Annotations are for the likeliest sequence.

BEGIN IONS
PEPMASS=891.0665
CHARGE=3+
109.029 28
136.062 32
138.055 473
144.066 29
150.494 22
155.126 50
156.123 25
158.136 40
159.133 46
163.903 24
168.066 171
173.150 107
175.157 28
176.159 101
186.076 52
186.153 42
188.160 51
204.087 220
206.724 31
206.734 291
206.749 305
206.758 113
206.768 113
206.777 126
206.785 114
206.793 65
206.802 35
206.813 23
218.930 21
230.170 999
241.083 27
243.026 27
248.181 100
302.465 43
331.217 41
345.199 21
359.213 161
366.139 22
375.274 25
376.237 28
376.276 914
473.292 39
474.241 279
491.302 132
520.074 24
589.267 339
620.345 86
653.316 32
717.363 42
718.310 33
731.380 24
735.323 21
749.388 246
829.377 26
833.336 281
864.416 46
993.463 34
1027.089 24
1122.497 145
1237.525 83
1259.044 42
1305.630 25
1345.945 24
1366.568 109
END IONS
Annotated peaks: 376.276 = y1 +K[TMT6plex]; 491.302 = y2 +D; 620.345 = y3 +E; 749.388 = y4 +E; 864.416 = y5 +D; 993.463 = y6 +E; 1122.497 = y7 +E; 1237.525 = y8 +D; 1366.568 = y9 +E; 359.213 = b1 +[TMT6plex]-E; 474.241 = b2 +D; 589.267 = b3 +D; 718.310 = b4 +E; 833.336 = b5 +D; 1305.630 = b7 +K[TMT6plex]D; 653.316 = b7^2+; 473.292 = y2-H2O; 731.380 = y4-H2O; 331.217 = a1; 717.363 = int. DEDK[TMT6plex]; 230.170 = intact tag
Candidate peptides:
- [TMT6plex]-EDDEDK[TMT6plex]DEDEEDEEDK[TMT6plex] | secure
Modified residues: a TMT 6/10/11-plex tag on the N-terminus, a TMT 6/10/11-plex tag on K6 and a TMT 6/10/11-plex tag on K16 | Elemental formula: C99[13C]12H170N21[15N]3O51 | Matched intensity: 56% | Backbone bonds with an ion: 14 of 15 | Observed mass: 2670.178 Da

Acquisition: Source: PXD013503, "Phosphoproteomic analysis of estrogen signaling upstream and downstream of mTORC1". organism=Homo sapiens. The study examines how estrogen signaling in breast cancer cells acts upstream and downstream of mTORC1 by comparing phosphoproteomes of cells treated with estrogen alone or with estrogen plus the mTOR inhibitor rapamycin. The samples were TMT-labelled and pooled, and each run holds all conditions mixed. Experimental condition: strain: MCF-7; material: cells; mixed conditions: estrogen; estrogen plus rapamycin. MS used: Q Exactive.